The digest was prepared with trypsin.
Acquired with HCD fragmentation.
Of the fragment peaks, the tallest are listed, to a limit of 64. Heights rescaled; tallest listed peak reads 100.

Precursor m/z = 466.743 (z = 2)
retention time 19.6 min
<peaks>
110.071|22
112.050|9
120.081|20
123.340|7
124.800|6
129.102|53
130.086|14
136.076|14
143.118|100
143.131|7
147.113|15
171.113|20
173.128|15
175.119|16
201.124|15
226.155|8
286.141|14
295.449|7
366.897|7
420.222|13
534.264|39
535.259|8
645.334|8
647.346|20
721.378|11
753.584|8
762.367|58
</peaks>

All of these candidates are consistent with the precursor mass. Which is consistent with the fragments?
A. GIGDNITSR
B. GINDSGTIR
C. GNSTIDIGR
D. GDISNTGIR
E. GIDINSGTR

Choice E, GIDINSGTR.

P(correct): 99%
Marked peaks:
143.118 a2
171.113 b2
175.119 y1
286.141 b3
420.222 y4
534.264 y5
647.346 y6
762.367 y7